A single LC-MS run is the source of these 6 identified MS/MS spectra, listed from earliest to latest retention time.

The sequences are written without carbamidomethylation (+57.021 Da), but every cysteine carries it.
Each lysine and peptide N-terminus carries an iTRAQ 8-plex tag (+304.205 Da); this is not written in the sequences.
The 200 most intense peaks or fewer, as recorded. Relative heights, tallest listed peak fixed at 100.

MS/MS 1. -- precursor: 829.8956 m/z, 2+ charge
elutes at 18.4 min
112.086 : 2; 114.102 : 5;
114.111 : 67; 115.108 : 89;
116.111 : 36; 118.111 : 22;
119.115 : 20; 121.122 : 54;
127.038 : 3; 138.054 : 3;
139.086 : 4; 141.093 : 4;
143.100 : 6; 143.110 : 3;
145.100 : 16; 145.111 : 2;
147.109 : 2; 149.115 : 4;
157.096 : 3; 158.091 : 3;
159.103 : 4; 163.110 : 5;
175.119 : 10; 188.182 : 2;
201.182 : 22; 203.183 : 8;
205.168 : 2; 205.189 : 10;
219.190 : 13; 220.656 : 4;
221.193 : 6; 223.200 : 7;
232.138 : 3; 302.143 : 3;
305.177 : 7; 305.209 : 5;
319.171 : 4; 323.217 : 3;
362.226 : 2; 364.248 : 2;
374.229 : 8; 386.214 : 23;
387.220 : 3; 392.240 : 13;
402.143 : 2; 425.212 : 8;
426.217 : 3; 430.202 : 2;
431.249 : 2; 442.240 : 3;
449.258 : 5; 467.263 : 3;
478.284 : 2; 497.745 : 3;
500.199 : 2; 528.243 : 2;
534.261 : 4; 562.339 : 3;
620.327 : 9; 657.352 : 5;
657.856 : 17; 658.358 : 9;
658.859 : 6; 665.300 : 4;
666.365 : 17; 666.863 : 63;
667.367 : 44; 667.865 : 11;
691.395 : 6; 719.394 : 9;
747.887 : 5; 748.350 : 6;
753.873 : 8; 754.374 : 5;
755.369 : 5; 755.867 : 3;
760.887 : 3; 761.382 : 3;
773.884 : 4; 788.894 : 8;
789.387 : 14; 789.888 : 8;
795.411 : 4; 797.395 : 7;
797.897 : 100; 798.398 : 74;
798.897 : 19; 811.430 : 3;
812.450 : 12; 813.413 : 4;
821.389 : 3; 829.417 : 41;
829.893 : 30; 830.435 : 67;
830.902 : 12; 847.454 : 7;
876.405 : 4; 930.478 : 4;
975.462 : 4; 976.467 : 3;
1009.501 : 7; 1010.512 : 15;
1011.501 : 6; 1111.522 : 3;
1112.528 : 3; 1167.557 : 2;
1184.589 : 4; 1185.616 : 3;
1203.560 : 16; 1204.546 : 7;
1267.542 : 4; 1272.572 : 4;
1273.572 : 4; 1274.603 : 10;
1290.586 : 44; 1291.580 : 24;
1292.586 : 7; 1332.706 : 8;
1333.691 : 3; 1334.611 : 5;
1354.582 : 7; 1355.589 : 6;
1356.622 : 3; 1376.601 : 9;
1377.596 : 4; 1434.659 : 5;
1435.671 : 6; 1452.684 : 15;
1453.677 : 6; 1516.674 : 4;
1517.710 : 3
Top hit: SGGNVQM[Oxidation]MSQSGR (90%)
From protein: Serine proteinase inhibitor 6 (C7M84_023697, A0A3R7MQC8); Precursor neutral mass: 1657.777 Da
Interpreted peaks: 112.086 Imm-R-NH3, 114.102 reporter, 114.111 reporter, 115.108 reporter, 116.111 reporter, 118.111 reporter, 119.115 reporter, 121.122 reporter, 158.091 y1-NH3, 175.119 y1, 232.138 y2, 302.143 y3-NH3, 305.209 tag ion, 319.171 y3, 364.248 a1, 392.240 b1, 430.202 y4-NH3, 431.249 b2-H2O, 449.258 b2, 478.284 a3, 534.261 y5, 620.327 b4, 665.300 y6, 691.395 a5, 719.394 b5, 797.897 p-CH4SO++, 798.398 p-CH4SO++ isotope, 798.897 p-CH4SO++ 2nd isotope, 821.389 p-NH3++, 829.893 p++, 847.454 b6, 975.462 y9-CH4SO, 976.467 y9-CH4SO isotope, 1267.542 y12

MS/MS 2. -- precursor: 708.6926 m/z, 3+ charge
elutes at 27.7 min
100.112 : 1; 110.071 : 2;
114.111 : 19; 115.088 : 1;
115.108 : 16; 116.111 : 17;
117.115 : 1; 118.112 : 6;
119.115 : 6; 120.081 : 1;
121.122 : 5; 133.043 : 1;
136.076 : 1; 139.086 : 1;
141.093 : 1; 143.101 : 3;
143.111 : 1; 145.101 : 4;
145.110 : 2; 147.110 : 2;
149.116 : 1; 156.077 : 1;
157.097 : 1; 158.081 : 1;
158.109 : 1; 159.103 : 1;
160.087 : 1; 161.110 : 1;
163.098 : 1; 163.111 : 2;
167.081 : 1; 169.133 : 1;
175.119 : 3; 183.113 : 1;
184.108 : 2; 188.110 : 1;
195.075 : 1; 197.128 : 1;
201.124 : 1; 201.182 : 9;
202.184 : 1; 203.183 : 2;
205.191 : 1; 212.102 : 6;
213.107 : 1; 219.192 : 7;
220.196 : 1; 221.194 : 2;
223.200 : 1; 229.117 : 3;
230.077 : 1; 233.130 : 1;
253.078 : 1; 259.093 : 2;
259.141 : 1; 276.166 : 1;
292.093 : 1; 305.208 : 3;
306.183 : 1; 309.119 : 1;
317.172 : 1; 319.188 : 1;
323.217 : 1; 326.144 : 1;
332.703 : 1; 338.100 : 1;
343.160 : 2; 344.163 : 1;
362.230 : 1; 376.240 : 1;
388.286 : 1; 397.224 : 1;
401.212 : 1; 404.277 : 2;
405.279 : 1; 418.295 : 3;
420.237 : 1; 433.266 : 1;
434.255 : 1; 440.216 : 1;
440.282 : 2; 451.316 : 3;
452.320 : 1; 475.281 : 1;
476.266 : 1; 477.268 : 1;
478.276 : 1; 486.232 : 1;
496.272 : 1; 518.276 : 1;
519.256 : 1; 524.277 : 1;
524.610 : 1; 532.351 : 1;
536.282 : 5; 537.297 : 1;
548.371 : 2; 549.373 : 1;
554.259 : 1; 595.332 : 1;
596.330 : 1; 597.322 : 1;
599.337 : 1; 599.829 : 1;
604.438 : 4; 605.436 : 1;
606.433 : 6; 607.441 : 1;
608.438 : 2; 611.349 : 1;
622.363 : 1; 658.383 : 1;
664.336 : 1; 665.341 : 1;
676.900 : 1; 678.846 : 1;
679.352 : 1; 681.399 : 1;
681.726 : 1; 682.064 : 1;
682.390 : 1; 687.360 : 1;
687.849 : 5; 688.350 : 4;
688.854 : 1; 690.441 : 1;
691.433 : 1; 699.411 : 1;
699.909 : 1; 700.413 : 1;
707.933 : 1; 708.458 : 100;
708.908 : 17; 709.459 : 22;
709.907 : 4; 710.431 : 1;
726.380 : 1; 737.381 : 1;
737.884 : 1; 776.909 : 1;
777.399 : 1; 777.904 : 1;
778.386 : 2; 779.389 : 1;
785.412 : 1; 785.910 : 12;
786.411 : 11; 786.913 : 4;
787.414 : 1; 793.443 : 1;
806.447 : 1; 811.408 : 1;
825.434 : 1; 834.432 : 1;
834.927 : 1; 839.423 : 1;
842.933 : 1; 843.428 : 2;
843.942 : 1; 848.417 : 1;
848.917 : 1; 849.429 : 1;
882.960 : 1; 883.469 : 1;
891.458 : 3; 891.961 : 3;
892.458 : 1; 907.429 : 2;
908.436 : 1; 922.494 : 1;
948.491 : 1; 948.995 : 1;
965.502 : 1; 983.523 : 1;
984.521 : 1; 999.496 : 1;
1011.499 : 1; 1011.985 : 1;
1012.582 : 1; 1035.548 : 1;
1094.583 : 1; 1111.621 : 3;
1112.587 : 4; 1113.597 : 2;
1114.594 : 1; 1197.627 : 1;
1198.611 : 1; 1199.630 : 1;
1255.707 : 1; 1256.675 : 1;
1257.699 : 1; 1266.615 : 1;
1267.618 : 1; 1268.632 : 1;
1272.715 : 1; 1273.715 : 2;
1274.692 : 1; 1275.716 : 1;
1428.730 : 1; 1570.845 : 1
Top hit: IDNPNPVYENQPYTR (90%)
Precursor neutral mass: 2123.056 Da
Interpreted peaks: 114.111 reporter, 115.108 reporter, 116.111 reporter, 117.115 reporter, 118.112 reporter, 119.115 reporter, 121.122 reporter, 136.076 Imm-Y, 175.119 y1, 259.141 y2-NH3, 276.166 y2, 418.295 b1, 518.276 y4-H2O, 519.256 y4-NH3, 536.282 y4, 664.336 y5, 665.341 y5 isotope, 778.386 y6, 779.389 y6 isotope, 907.429 y7, 908.436 y7 isotope, 1199.630 b8-H2O, 1266.615 y10, 1267.618 y10 isotope, 1268.632 y10 2nd isotope

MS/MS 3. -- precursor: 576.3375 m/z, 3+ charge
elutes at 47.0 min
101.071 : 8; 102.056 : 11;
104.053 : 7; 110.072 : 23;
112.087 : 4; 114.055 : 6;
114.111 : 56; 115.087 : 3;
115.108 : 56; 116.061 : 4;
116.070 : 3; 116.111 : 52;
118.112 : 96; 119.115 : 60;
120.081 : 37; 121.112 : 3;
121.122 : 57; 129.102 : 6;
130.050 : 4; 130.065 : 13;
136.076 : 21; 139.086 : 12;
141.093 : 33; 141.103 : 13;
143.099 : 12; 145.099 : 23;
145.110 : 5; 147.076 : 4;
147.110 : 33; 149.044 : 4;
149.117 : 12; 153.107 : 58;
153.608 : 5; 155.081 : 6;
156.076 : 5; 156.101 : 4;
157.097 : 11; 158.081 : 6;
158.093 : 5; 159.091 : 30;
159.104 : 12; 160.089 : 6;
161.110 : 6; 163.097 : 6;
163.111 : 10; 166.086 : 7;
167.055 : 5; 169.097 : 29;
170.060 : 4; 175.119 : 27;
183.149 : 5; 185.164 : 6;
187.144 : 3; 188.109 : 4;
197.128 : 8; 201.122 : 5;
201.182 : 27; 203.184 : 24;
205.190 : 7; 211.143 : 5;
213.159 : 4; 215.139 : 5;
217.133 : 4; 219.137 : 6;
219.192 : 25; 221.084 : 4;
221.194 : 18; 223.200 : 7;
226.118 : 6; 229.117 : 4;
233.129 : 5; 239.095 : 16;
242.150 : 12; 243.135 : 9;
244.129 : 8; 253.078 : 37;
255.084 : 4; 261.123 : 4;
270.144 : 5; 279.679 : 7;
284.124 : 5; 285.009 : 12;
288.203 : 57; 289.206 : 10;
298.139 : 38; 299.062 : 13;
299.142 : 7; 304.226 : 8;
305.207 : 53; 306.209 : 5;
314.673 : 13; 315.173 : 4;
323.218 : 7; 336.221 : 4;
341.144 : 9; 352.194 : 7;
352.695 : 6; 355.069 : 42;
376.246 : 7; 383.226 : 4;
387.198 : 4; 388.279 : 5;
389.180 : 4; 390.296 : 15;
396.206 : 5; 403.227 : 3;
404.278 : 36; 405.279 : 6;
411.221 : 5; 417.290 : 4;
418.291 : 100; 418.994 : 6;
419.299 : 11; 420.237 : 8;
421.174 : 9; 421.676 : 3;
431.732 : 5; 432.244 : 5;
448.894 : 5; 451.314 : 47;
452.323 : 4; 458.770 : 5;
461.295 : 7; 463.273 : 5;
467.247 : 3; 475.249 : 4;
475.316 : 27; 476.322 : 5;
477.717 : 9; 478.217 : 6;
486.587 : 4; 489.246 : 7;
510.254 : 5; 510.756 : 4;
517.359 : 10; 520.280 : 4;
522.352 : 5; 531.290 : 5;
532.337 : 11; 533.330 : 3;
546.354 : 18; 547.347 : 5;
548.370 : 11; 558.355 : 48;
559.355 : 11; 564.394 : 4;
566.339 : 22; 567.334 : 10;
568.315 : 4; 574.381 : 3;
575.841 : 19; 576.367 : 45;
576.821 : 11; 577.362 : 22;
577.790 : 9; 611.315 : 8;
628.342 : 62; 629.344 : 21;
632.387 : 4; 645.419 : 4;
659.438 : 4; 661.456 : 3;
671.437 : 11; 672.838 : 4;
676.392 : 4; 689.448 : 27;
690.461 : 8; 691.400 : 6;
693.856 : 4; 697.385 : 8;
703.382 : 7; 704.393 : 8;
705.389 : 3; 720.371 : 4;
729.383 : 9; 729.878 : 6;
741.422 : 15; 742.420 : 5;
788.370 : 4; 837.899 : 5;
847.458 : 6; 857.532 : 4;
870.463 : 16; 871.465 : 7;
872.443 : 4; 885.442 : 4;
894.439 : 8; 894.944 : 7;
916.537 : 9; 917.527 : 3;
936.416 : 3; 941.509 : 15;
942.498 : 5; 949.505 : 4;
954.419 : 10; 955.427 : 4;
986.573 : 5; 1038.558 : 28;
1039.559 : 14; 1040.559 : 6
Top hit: VATLPAELPQDLR (99%)
From protein: Putative proline-rich extensin-like protein EPR1 (C7M84_020490, A0A3R7LX94); Precursor neutral mass: 1725.991 Da
Interpreted peaks: 101.071 Imm-Q, 102.056 Imm-E, 112.087 Imm-R-NH3, 114.111 reporter, 115.108 reporter, 116.111 reporter, 118.112 reporter, 119.115 reporter, 121.112 reporter, 121.122 reporter, 158.093 y1-NH3, 175.119 y1, 288.203 y2, 289.206 y2 isotope, 298.139 int(PAE), 299.142 int(PAE) isotope, 314.673 y5++, 315.173 y5++ isotope, 341.144 int(PQD), 383.226 int(ATLP), 403.227 y3, 404.278 b1, 405.279 b1 isotope, 411.221 int(LPAE), 475.316 b2, 476.322 b2 isotope, 531.290 y4, 548.370 a3, 558.355 b3-H2O, 559.355 b3-H2O isotope, 611.315 y5-NH3, 628.342 y5, 629.344 y5 isotope, 661.456 a4, 671.437 b4-H2O, 689.448 b4, 741.422 y6, 742.420 y6 isotope, 857.532 b6, 870.463 y7, 871.465 y7 isotope, 941.509 y8, 986.573 b7, 1038.558 y9, 1039.559 y9 isotope, 1040.559 y9 2nd isotope

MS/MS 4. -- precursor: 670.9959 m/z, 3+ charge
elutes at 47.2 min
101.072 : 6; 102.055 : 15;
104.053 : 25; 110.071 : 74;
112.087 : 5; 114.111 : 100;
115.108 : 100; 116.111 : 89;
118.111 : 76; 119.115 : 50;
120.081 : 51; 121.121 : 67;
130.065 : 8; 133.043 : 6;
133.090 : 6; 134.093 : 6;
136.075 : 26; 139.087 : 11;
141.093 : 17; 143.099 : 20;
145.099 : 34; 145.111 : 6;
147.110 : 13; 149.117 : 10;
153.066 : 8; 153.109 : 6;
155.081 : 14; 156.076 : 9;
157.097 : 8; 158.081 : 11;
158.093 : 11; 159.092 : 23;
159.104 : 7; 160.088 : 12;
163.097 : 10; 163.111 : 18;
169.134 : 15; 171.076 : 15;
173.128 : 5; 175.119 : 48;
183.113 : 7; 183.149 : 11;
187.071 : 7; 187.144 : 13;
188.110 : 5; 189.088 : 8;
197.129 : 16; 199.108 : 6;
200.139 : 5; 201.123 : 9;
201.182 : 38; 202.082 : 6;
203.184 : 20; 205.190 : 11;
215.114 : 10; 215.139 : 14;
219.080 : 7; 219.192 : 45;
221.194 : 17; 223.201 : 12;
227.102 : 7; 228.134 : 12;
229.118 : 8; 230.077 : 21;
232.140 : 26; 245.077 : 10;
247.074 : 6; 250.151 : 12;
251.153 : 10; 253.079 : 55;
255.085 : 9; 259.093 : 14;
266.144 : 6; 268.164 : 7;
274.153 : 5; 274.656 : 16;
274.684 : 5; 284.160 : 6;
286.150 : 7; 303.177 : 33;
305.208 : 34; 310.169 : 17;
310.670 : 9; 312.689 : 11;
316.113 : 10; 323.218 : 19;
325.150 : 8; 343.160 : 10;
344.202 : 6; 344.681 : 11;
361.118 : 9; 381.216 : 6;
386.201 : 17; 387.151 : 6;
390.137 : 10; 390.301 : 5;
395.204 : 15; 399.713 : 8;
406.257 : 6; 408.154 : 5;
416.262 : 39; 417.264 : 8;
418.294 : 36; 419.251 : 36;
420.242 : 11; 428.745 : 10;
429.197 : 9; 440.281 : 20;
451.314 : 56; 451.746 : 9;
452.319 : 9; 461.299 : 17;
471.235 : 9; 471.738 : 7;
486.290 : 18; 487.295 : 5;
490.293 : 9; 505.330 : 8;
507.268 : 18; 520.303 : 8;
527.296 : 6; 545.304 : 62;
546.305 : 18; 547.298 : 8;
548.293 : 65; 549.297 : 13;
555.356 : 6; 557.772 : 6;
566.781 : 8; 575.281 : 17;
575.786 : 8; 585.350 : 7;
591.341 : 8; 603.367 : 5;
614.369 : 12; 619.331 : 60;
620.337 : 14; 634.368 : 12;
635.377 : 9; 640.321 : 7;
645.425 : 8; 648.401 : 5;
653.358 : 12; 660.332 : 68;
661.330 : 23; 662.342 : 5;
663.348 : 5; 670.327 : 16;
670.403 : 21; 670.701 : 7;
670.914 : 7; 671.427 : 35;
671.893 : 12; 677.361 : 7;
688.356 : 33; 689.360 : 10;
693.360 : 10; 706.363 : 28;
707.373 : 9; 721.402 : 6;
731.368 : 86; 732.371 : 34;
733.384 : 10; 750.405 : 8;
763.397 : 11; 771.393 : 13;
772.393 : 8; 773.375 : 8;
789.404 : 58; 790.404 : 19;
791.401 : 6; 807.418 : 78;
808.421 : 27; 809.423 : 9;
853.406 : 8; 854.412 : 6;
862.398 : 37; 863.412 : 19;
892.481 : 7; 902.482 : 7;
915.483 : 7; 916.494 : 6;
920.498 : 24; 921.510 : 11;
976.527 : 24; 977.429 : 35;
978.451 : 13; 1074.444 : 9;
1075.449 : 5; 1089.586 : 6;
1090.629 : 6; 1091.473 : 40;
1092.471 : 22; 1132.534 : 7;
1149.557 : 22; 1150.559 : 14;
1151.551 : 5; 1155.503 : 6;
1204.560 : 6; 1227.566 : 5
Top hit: NEASTLNDMADELAGR (99%)
From protein: Laminin subunit gamma-1 (C7M84_012048, A0A3R7NXU5); Precursor neutral mass: 2009.966 Da
Interpreted peaks: 102.055 Imm-E, 104.053 Imm-M, 112.087 Imm-R-NH3, 114.111 reporter, 115.108 reporter, 116.111 reporter, 118.111 reporter, 119.115 reporter, 121.121 reporter, 158.093 y1-NH3, 171.076 int(ST-H2O), 175.119 y1, 187.071 int(AD), 187.144 int(TL-CO), 189.088 int(ST), 197.129 int(TL-H2O), 200.139 int(LN-CO), 202.082 int(ND-CO), 215.114 y2-NH3, 215.139 int(TL), 219.080 int(DM-CO), 228.134 int(LN), 230.077 int(ND), 232.140 y2, 245.077 int(DE), 247.074 int(DM), 286.150 y3-NH3, 303.177 y3, 316.113 int(ADE), 343.160 int(LND), 361.118 int(NDM), 416.262 y4, 417.264 y4 isotope, 419.251 b1, 429.197 int(ADEL), 520.303 a2, 527.296 y5-H2O, 545.304 y5, 546.305 y5 isotope, 548.293 b2, 549.297 b2 isotope, 591.341 a3, 619.331 b3, 620.337 b3 isotope, 660.332 y6, 661.330 y6 isotope, 688.356 b4-H2O, 689.360 b4-H2O isotope, 706.363 b4, 731.368 y7, 732.371 y7 isotope, 789.404 b5-H2O, 790.404 b5-H2O isotope, 791.401 b5-H2O 2nd isotope, 807.418 b5, 808.421 b5 isotope, 809.423 b5 2nd isotope, 862.398 y8, 902.482 b6-H2O, 920.498 b6, 921.510 b6 isotope, 977.429 y9, 1074.444 y10-NH3, 1075.449 y10-NH3 isotope, 1091.473 y10, 1092.471 y10 isotope, 1132.534 b8-NH3, 1149.557 b8, 1150.559 b8 isotope, 1204.560 y11

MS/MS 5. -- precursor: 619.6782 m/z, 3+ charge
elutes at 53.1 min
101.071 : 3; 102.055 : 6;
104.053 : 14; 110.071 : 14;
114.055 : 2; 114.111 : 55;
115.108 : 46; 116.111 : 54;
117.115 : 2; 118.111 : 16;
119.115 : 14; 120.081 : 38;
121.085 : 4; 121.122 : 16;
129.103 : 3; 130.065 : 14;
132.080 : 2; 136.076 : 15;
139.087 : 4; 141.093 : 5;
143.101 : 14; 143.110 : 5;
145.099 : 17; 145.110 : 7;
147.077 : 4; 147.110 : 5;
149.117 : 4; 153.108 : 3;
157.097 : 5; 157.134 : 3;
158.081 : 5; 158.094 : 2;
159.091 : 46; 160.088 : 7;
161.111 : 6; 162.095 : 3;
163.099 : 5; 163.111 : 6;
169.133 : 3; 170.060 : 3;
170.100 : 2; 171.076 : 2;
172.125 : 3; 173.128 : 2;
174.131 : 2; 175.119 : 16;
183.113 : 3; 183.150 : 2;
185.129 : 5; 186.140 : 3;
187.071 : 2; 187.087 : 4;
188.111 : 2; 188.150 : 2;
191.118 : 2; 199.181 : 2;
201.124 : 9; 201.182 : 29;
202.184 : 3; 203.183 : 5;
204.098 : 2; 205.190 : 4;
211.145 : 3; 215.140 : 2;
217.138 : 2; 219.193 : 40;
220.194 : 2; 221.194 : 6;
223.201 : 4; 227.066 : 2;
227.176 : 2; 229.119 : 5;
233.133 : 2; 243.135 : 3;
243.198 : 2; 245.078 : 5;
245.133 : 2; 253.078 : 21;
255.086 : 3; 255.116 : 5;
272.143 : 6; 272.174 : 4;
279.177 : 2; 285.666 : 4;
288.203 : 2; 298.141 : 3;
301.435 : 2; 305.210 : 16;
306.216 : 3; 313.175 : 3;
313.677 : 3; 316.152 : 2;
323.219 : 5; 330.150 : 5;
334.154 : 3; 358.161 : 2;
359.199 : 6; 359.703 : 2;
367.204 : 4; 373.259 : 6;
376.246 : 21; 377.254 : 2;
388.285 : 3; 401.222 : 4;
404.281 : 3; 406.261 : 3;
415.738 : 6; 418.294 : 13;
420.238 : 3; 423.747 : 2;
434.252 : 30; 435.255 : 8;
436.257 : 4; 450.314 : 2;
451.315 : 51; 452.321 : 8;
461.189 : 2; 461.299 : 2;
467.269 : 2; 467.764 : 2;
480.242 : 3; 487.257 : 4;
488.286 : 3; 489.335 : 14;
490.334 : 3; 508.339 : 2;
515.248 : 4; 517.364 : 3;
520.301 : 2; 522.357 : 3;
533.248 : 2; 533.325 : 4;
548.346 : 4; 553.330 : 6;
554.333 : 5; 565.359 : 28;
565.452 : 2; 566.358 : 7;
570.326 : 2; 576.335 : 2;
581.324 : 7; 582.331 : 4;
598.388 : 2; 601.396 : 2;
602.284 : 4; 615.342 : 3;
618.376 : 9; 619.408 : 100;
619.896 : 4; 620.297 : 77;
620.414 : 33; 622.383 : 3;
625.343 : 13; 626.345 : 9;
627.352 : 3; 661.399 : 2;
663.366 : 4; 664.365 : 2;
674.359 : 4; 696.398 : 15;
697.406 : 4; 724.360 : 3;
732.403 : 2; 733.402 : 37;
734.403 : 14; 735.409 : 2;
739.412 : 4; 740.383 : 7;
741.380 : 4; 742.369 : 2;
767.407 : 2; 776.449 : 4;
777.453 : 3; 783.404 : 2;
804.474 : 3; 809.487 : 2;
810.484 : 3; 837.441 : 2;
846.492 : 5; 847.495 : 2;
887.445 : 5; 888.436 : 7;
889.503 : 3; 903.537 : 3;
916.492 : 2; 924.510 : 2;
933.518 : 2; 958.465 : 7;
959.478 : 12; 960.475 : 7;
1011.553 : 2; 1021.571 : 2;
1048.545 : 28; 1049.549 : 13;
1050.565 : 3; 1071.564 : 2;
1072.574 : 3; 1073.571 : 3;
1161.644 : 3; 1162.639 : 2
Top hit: AIEDISDLMNK (99%)
From protein: VHS domain-containing protein (C7M84_018709, A0A3R7P7X8); Precursor neutral mass: 1856.013 Da
Interpreted peaks: 102.055 Imm-E, 104.053 Imm-M, 114.111 reporter, 115.108 reporter, 116.111 reporter, 117.115 reporter, 118.111 reporter, 119.115 reporter, 121.122 reporter, 298.141 int(DIS-H2O), 305.210 tag ion, 306.216 tag ion isotope, 316.152 int(DIS), 358.161 int(IED), 376.246 b1, 451.315 y1, 452.321 y1 isotope, 489.335 b2, 490.334 b2 isotope, 565.359 y2, 566.358 y2 isotope, 696.398 y3, 697.406 y3 isotope, 732.403 y10-H2O++, 733.402 b4, 734.403 b4 isotope, 735.409 b4 2nd isotope, 809.487 y4, 846.492 b5, 847.495 b5 isotope, 924.510 y5, 933.518 b6, 1011.553 y6, 1048.545 b7, 1049.549 b7 isotope, 1161.644 b8, 1162.639 b8 isotope

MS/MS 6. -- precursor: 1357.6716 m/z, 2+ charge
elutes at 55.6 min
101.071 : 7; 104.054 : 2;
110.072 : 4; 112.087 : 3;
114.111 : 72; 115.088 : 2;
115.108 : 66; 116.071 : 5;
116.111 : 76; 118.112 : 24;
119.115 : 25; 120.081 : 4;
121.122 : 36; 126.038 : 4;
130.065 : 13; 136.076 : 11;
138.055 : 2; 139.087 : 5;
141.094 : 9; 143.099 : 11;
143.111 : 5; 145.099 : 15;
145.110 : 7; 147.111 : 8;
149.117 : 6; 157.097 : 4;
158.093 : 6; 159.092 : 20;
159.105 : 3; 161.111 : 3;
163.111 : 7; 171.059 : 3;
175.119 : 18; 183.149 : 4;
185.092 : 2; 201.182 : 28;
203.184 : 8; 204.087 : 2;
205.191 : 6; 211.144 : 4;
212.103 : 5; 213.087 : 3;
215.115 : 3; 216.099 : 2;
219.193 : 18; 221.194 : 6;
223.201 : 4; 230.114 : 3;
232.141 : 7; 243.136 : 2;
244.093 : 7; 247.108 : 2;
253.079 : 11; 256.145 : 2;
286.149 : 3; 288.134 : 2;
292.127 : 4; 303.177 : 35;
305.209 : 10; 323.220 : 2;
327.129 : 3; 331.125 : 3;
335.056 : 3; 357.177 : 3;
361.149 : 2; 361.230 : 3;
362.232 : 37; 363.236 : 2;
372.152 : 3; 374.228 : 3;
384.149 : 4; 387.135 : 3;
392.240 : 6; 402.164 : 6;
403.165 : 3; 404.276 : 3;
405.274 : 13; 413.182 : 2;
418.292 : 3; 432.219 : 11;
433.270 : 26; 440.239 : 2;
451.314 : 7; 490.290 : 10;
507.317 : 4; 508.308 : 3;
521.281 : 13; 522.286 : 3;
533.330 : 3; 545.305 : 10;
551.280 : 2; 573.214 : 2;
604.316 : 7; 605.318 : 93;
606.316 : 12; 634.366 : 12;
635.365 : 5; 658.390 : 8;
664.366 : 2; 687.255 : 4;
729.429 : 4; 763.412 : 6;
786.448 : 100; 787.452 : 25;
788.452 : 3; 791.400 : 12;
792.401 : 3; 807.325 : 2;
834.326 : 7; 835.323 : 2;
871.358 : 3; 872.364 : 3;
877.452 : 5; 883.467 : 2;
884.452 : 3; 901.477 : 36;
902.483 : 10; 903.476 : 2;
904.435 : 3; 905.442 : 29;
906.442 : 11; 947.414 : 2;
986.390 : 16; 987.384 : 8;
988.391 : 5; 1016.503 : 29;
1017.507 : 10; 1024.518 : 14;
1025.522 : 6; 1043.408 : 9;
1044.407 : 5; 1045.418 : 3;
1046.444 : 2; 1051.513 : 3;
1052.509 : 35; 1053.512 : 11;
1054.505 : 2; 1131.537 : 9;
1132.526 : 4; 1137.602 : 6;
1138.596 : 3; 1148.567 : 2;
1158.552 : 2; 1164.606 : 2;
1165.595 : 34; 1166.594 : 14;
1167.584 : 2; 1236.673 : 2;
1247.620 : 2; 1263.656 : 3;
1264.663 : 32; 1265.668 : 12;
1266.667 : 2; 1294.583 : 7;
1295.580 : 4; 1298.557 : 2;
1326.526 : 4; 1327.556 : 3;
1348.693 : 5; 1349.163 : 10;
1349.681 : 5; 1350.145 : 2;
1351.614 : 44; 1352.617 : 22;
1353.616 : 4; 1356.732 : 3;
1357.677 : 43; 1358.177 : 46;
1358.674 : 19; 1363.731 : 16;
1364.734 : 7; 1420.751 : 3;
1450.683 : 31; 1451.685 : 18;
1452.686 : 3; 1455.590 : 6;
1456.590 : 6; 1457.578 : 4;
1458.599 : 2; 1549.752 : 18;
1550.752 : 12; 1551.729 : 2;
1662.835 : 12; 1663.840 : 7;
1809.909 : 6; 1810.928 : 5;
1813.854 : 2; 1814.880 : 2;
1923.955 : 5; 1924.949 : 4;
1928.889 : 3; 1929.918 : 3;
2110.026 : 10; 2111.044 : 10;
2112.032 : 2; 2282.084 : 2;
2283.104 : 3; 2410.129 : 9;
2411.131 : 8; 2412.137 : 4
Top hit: GAGDWNFLVVGYDDDGALLEAGR (99%)
Precursor neutral mass: 2713.329 Da
Interpreted peaks: 112.087 Imm-R-NH3, 114.111 reporter, 115.108 reporter, 116.111 reporter, 118.112 reporter, 119.115 reporter, 121.122 reporter, 136.076 Imm-Y, 157.097 int(VG), 158.093 y1-NH3, 159.092 Imm-W, 175.119 y1, 215.115 y2-NH3, 232.141 y2, 243.136 int(LE), 244.093 int(AGD), 286.149 y3-NH3, 303.177 y3, 357.177 int(DGAL), 362.232 b1, 363.236 b1 isotope, 405.274 a2, 432.219 y4, 433.270 b2, 490.290 b3, 545.305 y5, 605.318 b4, 606.316 b4 isotope, 658.390 y6, 729.429 y7, 786.448 y8, 787.452 y8 isotope, 788.452 y8 2nd isotope, 791.400 b5, 792.401 b5 isotope, 877.452 a6, 883.467 y9-H2O, 884.452 y9-NH3, 901.477 y9, 902.483 y9 isotope, 905.442 b6, 906.442 b6 isotope, 1016.503 y10, 1017.507 y10 isotope, 1024.518 a7, 1025.522 a7 isotope, 1052.509 b7, 1053.512 b7 isotope, 1131.537 y11, 1132.526 y21-H2O++, 1137.602 a8, 1138.596 a8 isotope, 1148.567 b8-NH3, 1165.595 b8, 1166.594 b8 isotope, 1236.673 a9, 1264.663 b9, 1265.668 b9 isotope, 1266.667 b9 2nd isotope, 1294.583 y12, 1295.580 y12 isotope, 1349.163 p-NH3++, 1351.614 y13, 1352.617 y13 isotope, 1353.616 y13 2nd isotope, 1357.677 p++, 1358.177 p++ isotope, 1358.674 p++ 2nd isotope, 1363.731 b10, 1364.734 b10 isotope, 1420.751 b11, 1450.683 y14, 1451.685 y14 isotope, 1452.686 y14 2nd isotope, 1549.752 y15, 1550.752 y15 isotope, 1662.835 y16, 1663.840 y16 isotope, 1809.909 y17, 1923.955 y18, 1924.949 y18 isotope, 1928.889 b15, 2110.026 y19, 2111.044 y19 isotope, 2112.032 y19 2nd isotope, 2282.084 y21, 2283.104 y21 isotope

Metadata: Origin (species): Penaeus vannamei. Experimental condition: material: hepatopancreas; treatment: white spot syndrome virus infection; time: 12 h post infection. The peptides result from digestion with trypsin. Data were collected on Q Exactive HF.